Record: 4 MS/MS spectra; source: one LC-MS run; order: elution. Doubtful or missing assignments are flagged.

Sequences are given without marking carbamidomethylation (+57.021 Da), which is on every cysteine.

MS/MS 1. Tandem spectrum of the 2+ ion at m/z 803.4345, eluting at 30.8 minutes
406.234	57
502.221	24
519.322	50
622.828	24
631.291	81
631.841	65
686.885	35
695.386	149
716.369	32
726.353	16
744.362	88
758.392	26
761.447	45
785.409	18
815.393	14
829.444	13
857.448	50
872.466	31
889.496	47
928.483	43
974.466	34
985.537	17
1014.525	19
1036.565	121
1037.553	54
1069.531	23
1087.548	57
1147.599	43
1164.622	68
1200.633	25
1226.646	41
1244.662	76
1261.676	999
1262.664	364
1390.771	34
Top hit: TN[+0.9840]KPQFQEIIASTK [70%] / TNKPQ[+0.9840]FQEIIASTK [10%] / TNKPQFQ[+0.9840]EIIASTK [5%]
Positional isomers that this scan does not fully resolve.
Source protein: ATP synthase subunit alpha, chloroplastic (atpA, P56757)
Interpreted peaks (first sequence): {"406.23": "y4", "519.32": "y5", "622.83": "y11-NH3(2+)", "686.89": "y12-NH3(2+)", "695.39": "y12(2+)", "761.45": "y7", "872.47": "y8-NH3", "889.50": "y8", "974.47": "b8", "1036.57": "y9", "1069.53": "b9-H2O", "1087.55": "b9", "1147.60": "y10-NH3", "1164.62": "y10", "1200.63": "b10", "1244.66": "y11-NH3", "1261.68": "y11"}

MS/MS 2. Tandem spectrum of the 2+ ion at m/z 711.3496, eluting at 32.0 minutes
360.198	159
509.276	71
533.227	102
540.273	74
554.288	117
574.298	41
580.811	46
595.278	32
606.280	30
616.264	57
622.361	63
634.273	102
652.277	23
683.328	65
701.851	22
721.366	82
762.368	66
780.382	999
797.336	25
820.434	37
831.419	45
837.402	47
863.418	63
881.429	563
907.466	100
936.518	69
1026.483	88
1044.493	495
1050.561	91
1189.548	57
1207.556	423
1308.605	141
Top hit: LTYYTPEYE[+14.0157]TK [45%] / LTYYTPE[+14.0157]YETK [40%]
Positional isomers that this scan does not fully resolve.
Interpreted peaks (first sequence): {"533.23": "int PEYE[+14.0157]", "554.29": "y4", "595.28": "y9-H2O(2+)", "634.27": "int PEYE[+14.0157]T", "683.33": "y5", "721.37": "b6-H2O", "762.37": "y6-H2O", "780.38": "y6", "863.42": "y7-H2O", "881.43": "y7", "1026.48": "y8-H2O", "1044.49": "y8", "1189.55": "y9-H2O", "1207.56": "y9", "1308.61": "y10"}

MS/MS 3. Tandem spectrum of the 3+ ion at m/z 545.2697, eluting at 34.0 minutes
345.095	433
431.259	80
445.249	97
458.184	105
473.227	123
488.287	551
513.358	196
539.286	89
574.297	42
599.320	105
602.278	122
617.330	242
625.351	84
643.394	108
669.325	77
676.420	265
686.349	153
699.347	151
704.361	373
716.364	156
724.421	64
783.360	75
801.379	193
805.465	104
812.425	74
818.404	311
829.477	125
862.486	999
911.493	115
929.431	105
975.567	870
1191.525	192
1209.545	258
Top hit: VNPIDFENSEGNLGK via the M+1 peak [99%]
Backbone bonds with an ion: 8 of 14
Interpreted peaks: {"431.26": "y4", "488.29": "y5", "539.29": "b5", "599.32": "y6-H2O", "617.33": "y6", "669.33": "b6-NH3", "686.35": "b6", "704.36": "y7", "801.38": "y8-NH3", "818.40": "y8", "929.43": "b8", "1191.53": "y11-H2O", "1209.55": "y11"}

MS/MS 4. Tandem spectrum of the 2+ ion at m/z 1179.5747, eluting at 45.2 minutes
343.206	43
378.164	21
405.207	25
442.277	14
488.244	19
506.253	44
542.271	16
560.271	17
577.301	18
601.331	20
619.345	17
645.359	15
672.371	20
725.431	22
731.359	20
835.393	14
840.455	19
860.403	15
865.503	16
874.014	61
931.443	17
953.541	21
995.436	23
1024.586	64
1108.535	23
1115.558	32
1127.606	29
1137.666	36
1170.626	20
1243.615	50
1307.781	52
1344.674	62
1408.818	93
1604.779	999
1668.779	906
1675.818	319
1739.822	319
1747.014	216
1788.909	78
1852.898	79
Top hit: TLQYLAPYTGAALAEYFM[+15.9949]YR [80%]
Interpreted peaks: {"488.24": "b4-H2O", "506.25": "b4", "601.33": "b5-H2O", "619.35": "b5", "672.37": "b6-H2O", "731.36": "y5-CH4SO", "860.40": "y6-CH4SO", "995.44": "y7", "1108.54": "y8", "1115.56": "y9-CH4SO", "1243.62": "y11-CH4SO", "1604.78": "y14-CH4SO", "1668.78": "y14", "1675.82": "y15-CH4SO", "1739.82": "y15", "1788.91": "y16-CH4SO", "1852.90": "y16"}

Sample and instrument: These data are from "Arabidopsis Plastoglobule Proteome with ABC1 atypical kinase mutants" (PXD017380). The biological source of the sample is Arabidopsis thaliana. Conditions of this sample: strain: Col-0; time: 2.5 weeks growth; medium: soil, 16 hour photoperiod. The proteins had been digested by trypsin. Source instrument: Q Exactive.